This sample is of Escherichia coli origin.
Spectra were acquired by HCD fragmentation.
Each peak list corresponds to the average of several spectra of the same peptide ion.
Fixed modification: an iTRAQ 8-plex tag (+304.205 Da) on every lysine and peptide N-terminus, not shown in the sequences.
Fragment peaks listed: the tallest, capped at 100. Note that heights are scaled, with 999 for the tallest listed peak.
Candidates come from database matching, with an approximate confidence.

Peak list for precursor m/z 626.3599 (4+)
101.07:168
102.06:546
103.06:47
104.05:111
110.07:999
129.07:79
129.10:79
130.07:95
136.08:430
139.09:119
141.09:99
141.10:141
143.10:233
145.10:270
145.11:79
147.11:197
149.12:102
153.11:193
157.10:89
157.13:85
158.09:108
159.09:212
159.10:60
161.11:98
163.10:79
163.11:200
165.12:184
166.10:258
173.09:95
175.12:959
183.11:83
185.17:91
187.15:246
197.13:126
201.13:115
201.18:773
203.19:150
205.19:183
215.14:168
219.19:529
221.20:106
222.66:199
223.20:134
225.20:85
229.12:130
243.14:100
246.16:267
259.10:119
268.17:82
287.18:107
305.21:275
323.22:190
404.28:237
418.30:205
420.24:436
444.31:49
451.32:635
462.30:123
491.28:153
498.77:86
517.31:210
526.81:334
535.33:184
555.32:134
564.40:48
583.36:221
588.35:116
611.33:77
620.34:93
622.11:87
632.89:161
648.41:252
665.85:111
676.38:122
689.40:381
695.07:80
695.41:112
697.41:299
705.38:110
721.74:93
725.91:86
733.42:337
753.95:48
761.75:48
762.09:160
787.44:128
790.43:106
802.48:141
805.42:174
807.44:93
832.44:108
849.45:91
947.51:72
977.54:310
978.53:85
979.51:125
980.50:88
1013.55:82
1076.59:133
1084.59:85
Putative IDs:
1. DAKELVELFFEEIRR | 99%
PTMs: only the fixed ones
Calculated monoisotopic mass: 2501.4103 Da
Backbone bonds with an ion: 12 of 14
Protein match: Integration host factor subunit alpha (ihfA, P0A6X7)
Protein positions: 22-36
Order taken from the database: F10-E11, I13-R14
Fragment matches: 175.12 (y1) | 102.06 (Imm-E) | 420.24 (b1) | 526.81 (b4++) | 697.41 (b7++) | 305.21 (tag ion) | 583.36 (b5++) | 222.66 (y3++) | 632.89 (b6++) | 491.28 (b2) | 555.32 (y8++) | 979.51 (y7-NH3) | 462.30 (b3++) | 695.41 (y14+++ 13C) | 158.09 (y1-NH3) | 832.44 (y6-NH3) | 287.18 (y4++) | 790.43 (y12++) | 849.45 (y6) | 980.50 (y7-NH3 13C) | 622.11 (precursor-NH3++++) | 725.91 (y11++) | 498.77 (y7++) | 978.53 (y7-H2O) | 695.07 (y14+++) | 611.33 (y9-NH3++) | 444.31 (y3) | 753.95 (b8++)